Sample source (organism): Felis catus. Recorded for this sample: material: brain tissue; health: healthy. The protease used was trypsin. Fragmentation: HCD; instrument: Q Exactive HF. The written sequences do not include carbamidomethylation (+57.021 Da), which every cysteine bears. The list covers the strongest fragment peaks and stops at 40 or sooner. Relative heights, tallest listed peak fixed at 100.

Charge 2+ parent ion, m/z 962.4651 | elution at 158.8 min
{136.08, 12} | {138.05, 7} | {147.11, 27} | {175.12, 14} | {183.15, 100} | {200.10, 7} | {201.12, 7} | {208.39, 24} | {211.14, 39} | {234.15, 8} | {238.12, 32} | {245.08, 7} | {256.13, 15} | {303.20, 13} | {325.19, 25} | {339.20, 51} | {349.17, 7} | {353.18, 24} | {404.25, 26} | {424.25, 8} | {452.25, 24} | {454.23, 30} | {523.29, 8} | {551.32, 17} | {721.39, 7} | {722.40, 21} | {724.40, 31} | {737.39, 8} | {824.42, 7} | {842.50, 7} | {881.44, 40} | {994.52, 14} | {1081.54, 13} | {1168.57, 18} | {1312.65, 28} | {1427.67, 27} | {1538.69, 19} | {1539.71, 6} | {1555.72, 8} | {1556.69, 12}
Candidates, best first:
1. GTPIQDGSSSLGSGEFTGVK (confidence 0.99)
Elemental formula: C81H130N22O32; Monoisotopic mass: 1922.9222 Da; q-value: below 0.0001; Protein match: Epidermal growth factor receptor pathway substrate 15 like 1 (EPS15L1, A0ABI8AP85); Organism: Felis catus; Precursor neutral mass: 1922.916 Da; Order not shown by the fragments: G1-P3, G7-S8, G14-E15, G18-V19
Peaks accounted for:
  147.11 y1
  238.12 b3-H2O
  256.13 b3
  303.20 y3
  339.20 internal-PIQ
  404.25 y4
  454.23 internal-PIQD
  551.32 y5
  737.39 y7
  824.42 y8
  881.44 y9
  994.52 y10
  1081.54 y11
  1168.57 y12
  1312.65 y14
  1427.67 y15
  1538.69 y16-NH3
  1555.72 y16